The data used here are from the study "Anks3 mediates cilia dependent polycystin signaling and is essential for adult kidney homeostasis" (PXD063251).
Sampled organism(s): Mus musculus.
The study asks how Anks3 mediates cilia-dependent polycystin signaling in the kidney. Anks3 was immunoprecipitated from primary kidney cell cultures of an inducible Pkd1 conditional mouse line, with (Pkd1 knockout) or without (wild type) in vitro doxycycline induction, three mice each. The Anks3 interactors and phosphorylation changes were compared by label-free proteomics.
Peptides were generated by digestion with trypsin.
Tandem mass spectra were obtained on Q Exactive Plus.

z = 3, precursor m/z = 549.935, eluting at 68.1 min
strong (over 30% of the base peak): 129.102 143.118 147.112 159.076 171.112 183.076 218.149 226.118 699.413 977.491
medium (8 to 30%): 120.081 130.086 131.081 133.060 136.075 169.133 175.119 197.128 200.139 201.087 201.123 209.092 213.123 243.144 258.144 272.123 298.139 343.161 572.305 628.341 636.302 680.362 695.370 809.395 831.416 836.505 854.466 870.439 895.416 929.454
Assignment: (+42.01)-SAAAVDPVSATPM(+15.99)TGSK [good]
Elemental formula: C68H114N18O27S
Theoretical neutral mass: 1646.7822 Da
Intensity explained: 30%
Cleavages seen: 6 of 16
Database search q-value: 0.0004
From protein: Pre-mRNA-splicing factor SLU7 (Slu7, Q8BHJ9)
Protein positions: 2-18
Order taken from the database: S1-A2, V5-V8, S9-T11, P12-S16
Fragment assignments:
y1-H2O	129.102
y1	147.112
b2-H2O	183.076
b3	272.123
y6	636.302
b2	201.087
y6-CH4SO	572.305
y1-NH3	130.086
y9	895.416
b4	343.161
y9-CH4SO	831.416